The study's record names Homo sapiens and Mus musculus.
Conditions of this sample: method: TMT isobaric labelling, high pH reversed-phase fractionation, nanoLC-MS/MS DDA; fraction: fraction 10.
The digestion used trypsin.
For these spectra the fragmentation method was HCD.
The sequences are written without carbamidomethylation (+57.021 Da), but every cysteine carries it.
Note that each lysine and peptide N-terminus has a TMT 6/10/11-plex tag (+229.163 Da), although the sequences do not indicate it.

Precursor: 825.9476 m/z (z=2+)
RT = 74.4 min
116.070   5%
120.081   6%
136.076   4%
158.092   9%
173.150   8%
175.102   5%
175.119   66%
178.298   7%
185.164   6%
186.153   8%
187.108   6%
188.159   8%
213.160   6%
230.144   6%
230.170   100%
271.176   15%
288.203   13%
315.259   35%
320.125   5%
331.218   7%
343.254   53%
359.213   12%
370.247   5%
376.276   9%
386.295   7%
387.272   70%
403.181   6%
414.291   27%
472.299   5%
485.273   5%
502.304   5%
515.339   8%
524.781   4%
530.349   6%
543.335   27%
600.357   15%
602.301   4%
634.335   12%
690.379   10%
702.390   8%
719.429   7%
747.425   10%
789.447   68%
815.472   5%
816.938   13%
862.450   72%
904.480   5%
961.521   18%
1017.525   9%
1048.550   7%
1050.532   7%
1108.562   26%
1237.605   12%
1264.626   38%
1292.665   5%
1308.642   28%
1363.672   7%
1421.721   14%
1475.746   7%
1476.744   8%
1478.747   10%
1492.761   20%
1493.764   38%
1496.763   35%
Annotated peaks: 175.119 = y1; 288.203 = y2; 387.272 = y3; 502.304 = y4; 690.379 = y6; 789.447 = y7; 904.480 = y8; 1108.562 = y10; 1237.605 = y11; 1308.642 = y12; 343.254 = b1; 414.291 = b2; 543.335 = b3; 600.357 = b4; 747.425 = b5; 862.450 = b6; 961.521 = b7; 1048.550 = b8; 1264.626 = b10; 158.092 = y1-NH3; 271.176 = y2-NH3; 370.247 = y3-NH3; 485.273 = y4-NH3; 315.259 = a1; 386.295 = a2; 515.339 = a3; 719.429 = a5; 816.938 = precursor-H2O++; 185.164 = internal VI-CO; 187.108 = internal VS; 213.160 = internal VI; 320.125 = internal GFD; 403.181 = internal DVST; 120.081 = immonium F; 230.170 = whole tag
Assignment: LAEGFDVSTDVIR (prob. 99%)
Theoretical neutral mass: 1649.8827 Da
Error: -1.3 ppm
Share of listed intensity explained: 74%
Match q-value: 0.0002
Observed mass: 1649.881 Da